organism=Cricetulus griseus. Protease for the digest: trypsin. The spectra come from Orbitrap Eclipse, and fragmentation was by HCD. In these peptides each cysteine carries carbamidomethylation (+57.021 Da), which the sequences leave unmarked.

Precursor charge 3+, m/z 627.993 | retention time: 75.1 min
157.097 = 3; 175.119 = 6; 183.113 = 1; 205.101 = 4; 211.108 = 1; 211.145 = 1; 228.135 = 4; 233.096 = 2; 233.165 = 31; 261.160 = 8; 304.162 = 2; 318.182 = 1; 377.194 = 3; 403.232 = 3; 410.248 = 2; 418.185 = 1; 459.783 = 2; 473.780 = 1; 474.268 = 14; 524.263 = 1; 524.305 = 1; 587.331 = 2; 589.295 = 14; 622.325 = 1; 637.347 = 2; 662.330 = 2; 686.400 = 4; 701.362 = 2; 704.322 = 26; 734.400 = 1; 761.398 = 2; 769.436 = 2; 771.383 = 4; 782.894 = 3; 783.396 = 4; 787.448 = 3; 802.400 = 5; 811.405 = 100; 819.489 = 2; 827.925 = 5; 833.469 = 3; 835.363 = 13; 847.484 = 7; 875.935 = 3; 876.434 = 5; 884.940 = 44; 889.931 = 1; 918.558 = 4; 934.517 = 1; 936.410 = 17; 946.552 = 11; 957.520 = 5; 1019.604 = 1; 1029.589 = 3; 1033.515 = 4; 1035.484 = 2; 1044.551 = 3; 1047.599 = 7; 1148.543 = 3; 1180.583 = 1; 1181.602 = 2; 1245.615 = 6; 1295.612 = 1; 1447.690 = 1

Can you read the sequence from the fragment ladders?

In neutral form, the 3+ precursor at m/z 627.993 has a mass of 1880.957 Da.

The y series is read from the C-terminus and starts from water plus a proton (19.018):
y1 175.119: +156.101 = R
y2 304.162: +129.043 = E
y3 403.232: +99.070 = V
y4 474.268: +71.036 = A
y5 589.295: +115.027 = D
y6 704.322: +115.027 = D
y7 835.363: +131.041 = M
y8 936.410: +101.047 = T
y9 1035.484: +99.074 = V
y11 1245.615: +210.131 = a gap consistent with L/I + P
From the last y ion to the whole peptide (MH+): 636.35 = a gap, not read here

Reading the b ions from the N-terminus, with a proton (1.007) as the start:
b2 261.160: +260.153 = a gap consistent with F + L/I
b3 318.182: +57.022 = G
b5 637.347: +319.165 = a gap consistent with R + Y
b6 734.400: +97.053 = P
b7 847.484: +113.084 = L/I
b8 946.552: +99.068 = V
b9 1047.599: +101.047 = T

These singly charged ions give only part of the sequence: <gap 260.153>G<gap 319.165>PLVTMDDAVER. Any L could be I.

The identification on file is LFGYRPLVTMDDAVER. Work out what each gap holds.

Gap 260.153 -> LF (260.152)
Gap 319.165 -> YR (319.164)
Its calculated mass is 1880.945 Da, and the precursor gives 1880.957.

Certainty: 0.99
Assigned peaks: 811.41 = y14++ | 884.94 = y15++ | 233.17 = a2+ | 704.32 = y6+ | 936.41 = y8+ | 589.30 = y5+ | 474.27 = y4+ | 835.36 = y7+ | 946.55 = b8+ | 261.16 = b2+ | 1047.60 = b9+ | 847.48 = b7+ | 175.12 = y1+ | 1245.62 = y11+ | 802.40 = y14-H2O++ | 876.43 = y15-NH3++ | 918.56 = a8+ | 783.40 = y13++ isotope | 205.10 = TM-CO internal | 875.94 = y15-H2O++ | 403.23 = y3+ | 377.19 = GYR internal | 782.89 = y13++ | 1029.59 = b9-H2O+ | 1035.48 = y9+ | 637.35 = b5+ | 819.49 = a7+ | 304.16 = y2+ | 701.36 = y12++ | 233.10 = TM internal | 734.40 = b6+ | 473.78 = b8++ | 524.31 = b9++ | 318.18 = b3+ | 524.26 = FGYR internal | 418.19 = y7++ | 211.15 = PL internal | 1019.60 = a9+
Likely also present: LNLSCIHSPVVNELMR, charge 3, m/z 628.00; its peaks: 228.14 = b2+ | 662.33 = y5+ | 761.40 = y6+ | 957.52 = y8+ | 1044.55 = y9+